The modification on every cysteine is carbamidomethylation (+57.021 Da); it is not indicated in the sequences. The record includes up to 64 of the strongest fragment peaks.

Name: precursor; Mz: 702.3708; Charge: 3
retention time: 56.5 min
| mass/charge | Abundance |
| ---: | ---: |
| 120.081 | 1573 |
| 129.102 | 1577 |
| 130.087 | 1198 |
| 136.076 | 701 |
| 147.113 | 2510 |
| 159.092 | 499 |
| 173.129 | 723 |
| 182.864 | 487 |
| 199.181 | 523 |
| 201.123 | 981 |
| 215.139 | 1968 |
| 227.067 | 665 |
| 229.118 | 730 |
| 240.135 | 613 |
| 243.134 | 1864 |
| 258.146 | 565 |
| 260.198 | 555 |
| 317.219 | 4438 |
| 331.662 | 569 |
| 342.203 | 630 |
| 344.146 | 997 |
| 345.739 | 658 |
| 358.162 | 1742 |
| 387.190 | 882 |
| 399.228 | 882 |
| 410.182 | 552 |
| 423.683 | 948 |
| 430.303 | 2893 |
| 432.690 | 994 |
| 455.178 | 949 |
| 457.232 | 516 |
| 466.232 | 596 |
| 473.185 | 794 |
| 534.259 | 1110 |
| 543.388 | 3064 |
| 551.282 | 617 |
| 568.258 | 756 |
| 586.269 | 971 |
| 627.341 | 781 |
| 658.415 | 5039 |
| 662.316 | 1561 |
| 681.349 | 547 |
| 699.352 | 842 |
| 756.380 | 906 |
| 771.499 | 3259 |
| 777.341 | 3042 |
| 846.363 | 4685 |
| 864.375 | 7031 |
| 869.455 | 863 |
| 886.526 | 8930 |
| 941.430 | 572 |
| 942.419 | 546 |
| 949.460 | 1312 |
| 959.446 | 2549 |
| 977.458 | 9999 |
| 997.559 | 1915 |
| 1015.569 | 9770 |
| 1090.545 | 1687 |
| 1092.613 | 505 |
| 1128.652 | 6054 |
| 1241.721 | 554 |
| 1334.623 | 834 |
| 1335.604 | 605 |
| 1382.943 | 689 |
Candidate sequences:
1. KEEFQDSILEDLDLLGIK (high, 99%)
Monoisotopic mass: 2104.0940 Da
Species: Saccharomyces cerevisiae
Observed mass: 2104.091 Da
Order taken from the database: K1-E2
Fragment matches: {"immonium F": 120.081, "y1-H2O": 129.102, "y1-NH3": 130.087, "y1": 147.113, "int(SI-CO)": 173.129, "int(SI)": 201.123, "int(LE-CO)": 215.139, "int(DL)": 229.118, "b2-H2O": 240.135, "int(LE)": 243.134, "b2": 258.146, "y2": 260.198, "y3": 317.219, "b5 2+": 331.662, "int(LDL)": 342.203, "int(DLD)": 344.146, "int(LED)": 358.162, "b3": 387.190, "b7-H2O 2+": 423.683, "y4": 430.303, "b7 2+": 432.690, "int(DLDL)": 457.232, "int(EDLD)": 473.185, "b4": 534.259, "y5": 543.388, "y6": 658.415, "b5": 662.316, "y7": 771.499, "b6": 777.341, "b7-H2O": 846.363, "b7": 864.375, "y8": 886.526, "a8": 949.460, "b8-H2O": 959.446, "b8": 977.458, "y9-H2O": 997.559, "y9": 1015.569, "b9": 1090.545, "y10": 1128.652, "b11": 1334.623}

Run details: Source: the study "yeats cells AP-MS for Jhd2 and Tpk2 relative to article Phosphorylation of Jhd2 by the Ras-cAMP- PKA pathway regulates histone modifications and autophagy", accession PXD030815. Species sampled: Saccharomyces cerevisiae. The sample: material: affinity-purified protein complexes from cell lysate; medium: YPD rich medium; time: grown to OD600 1.0; extract: anti-FLAG or IgG bead affinity purification, on-bead trypsin digest. Digested with trypsin. These are HCD spectra acquired on Q Exactive HF.